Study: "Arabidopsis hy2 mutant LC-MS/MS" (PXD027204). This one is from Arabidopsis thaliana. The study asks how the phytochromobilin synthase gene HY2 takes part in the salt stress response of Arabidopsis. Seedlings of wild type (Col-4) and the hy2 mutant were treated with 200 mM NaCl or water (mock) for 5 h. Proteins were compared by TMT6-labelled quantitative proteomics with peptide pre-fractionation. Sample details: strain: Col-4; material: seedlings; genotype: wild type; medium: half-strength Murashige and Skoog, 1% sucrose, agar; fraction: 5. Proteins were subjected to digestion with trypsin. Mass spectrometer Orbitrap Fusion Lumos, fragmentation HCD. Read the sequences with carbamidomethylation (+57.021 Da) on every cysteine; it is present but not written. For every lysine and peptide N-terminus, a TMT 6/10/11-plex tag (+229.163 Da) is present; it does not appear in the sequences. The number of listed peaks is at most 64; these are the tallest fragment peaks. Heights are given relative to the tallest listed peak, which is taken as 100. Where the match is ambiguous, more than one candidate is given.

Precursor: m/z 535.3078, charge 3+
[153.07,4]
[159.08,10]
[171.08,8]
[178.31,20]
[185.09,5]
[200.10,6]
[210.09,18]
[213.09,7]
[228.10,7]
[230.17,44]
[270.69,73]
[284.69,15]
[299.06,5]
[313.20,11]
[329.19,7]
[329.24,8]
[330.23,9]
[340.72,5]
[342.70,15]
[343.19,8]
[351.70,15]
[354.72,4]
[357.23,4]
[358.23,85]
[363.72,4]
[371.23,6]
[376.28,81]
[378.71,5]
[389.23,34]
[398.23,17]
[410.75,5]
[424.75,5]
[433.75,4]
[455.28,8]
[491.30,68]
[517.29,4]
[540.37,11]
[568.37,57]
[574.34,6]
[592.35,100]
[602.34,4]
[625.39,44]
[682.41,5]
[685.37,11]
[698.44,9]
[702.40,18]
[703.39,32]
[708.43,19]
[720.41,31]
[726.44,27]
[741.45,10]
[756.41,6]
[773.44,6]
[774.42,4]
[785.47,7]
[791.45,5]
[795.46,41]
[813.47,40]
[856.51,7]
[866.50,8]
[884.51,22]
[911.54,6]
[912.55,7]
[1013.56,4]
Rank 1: QPIGTSAQTDK [99%]
Formula: C63[13C]8H120N16[15N]2O23
Mass error: +2.0 ppm
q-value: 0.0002
Protein's organism: Arabidopsis thaliana
Precursor neutral mass: 1602.902 Da
Order taken from the database: none
Explained peaks: 592.35 = y_3, 358.23 = b_1, 376.28 = y_1, 491.30 = y_2, 568.37 = b_3, 625.39 = b_4, 230.17 = tag ion, 795.46 = b_6-H2O, 813.47 = b_6, 703.39 = y_4-NH3, 720.41 = y_4, 726.44 = b_5, 884.51 = b_7, 708.43 = b_5-H2O, 702.40 = y_4-H2O, 351.70 = y_4-H2O²⁺, 540.37 = a_3, 159.08 = internal-GT, 330.23 = a_1, 698.44 = a_5, 866.50 = b_7-H2O, 455.28 = b_2, 785.47 = a_6, 856.51 = a_7, 200.10 = internal-AQ, 574.34 = y_3-H2O, 773.44 = y_5-H2O, 791.45 = y_5, 774.42 = y_5-NH3